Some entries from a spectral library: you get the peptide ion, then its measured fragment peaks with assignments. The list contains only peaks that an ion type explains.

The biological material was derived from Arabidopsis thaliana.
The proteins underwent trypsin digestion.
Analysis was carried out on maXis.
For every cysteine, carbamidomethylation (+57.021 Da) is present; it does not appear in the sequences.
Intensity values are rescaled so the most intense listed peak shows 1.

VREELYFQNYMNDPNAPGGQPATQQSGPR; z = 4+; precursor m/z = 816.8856
peak_mz: 340.162 RelativeIntensity: 0.179 assignment: internal NAPG
peak_mz: 398.201 RelativeIntensity: 0.114 assignment: internal QPAT
peak_mz: 471.245 RelativeIntensity: 0.733 assignment: y9(2+)
peak_mz: 524.185 RelativeIntensity: 0.092 assignment: internal YMND
peak_mz: 526.267 RelativeIntensity: 0.103 assignment: y5-18
peak_mz: 533.277 RelativeIntensity: 0.166 assignment: b8(2+)
peak_mz: 544.286 RelativeIntensity: 0.123 assignment: y5
peak_mz: 627.344 RelativeIntensity: 0.199 assignment: b5
peak_mz: 631.813 RelativeIntensity: 0.116 assignment: y13-18(2+)
peak_mz: 640.820 RelativeIntensity: 0.322 assignment: y13(2+)
peak_mz: 641.322 RelativeIntensity: 0.349 assignment: y13(2+)+i
peak_mz: 672.333 RelativeIntensity: 0.249 assignment: y6
peak_mz: 676.332 RelativeIntensity: 0.105 assignment: y14(2+)
peak_mz: 756.372 RelativeIntensity: 0.152 assignment: y7-17
peak_mz: 772.894 RelativeIntensity: 0.125 assignment: y16-18(2+)
peak_mz: 773.387 RelativeIntensity: 0.689 assignment: y7
peak_mz: 790.411 RelativeIntensity: 0.293 assignment: b6
peak_mz: 844.426 RelativeIntensity: 0.291 assignment: y8
peak_mz: 896.422 RelativeIntensity: 0.137 assignment: y18(2+)
peak_mz: 937.481 RelativeIntensity: 0.233 assignment: b7
peak_mz: 941.482 RelativeIntensity: 1.000 assignment: y9
peak_mz: 957.437 RelativeIntensity: 0.166 assignment: b15(2+)
peak_mz: 984.439 RelativeIntensity: 0.257 assignment: b16-17(2+)
peak_mz: 992.950 RelativeIntensity: 0.305 assignment: b16(2+)
peak_mz: 1179.591 RelativeIntensity: 0.111 assignment: b9
peak_mz: 1280.620 RelativeIntensity: 0.133 assignment: y13
peak_mz: 1342.635 RelativeIntensity: 0.190 assignment: b10
Match confidence: 99%

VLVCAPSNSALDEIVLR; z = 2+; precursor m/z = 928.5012
peak_mz: 213.163 RelativeIntensity: 0.082 assignment: b2
peak_mz: 288.202 RelativeIntensity: 0.039 assignment: y2
peak_mz: 312.229 RelativeIntensity: 0.067 assignment: b3
peak_mz: 331.142 RelativeIntensity: 0.163 assignment: internal VCA
peak_mz: 373.190 RelativeIntensity: 0.056 assignment: internal LVC
peak_mz: 387.273 RelativeIntensity: 0.052 assignment: y3
peak_mz: 444.228 RelativeIntensity: 0.201 assignment: internal LVCA
peak_mz: 515.299 RelativeIntensity: 0.096 assignment: a5
peak_mz: 543.296 RelativeIntensity: 0.331 assignment: b5
peak_mz: 629.397 RelativeIntensity: 0.044 assignment: y5
peak_mz: 657.358 RelativeIntensity: 0.127 assignment: y12(2+)
peak_mz: 727.378 RelativeIntensity: 0.068 assignment: b7
peak_mz: 744.426 RelativeIntensity: 0.069 assignment: y6
peak_mz: 764.377 RelativeIntensity: 0.037 assignment: y14-17(2+)
peak_mz: 772.888 RelativeIntensity: 0.048 assignment: y14(2+)
peak_mz: 773.392 RelativeIntensity: 0.053 assignment: y14(2+)+i
peak_mz: 822.430 RelativeIntensity: 0.130 assignment: y15(2+)
peak_mz: 857.519 RelativeIntensity: 0.030 assignment: y7
peak_mz: 919.995 RelativeIntensity: 0.049 assignment: p-17(2+)
peak_mz: 1015.570 RelativeIntensity: 0.081 assignment: y9
peak_mz: 1129.623 RelativeIntensity: 0.062 assignment: y10
peak_mz: 1216.660 RelativeIntensity: 0.107 assignment: y11
peak_mz: 1295.699 RelativeIntensity: 0.049 assignment: y12-18
peak_mz: 1313.708 RelativeIntensity: 1.000 assignment: y12
peak_mz: 1384.747 RelativeIntensity: 0.088 assignment: y13
Match confidence: 99%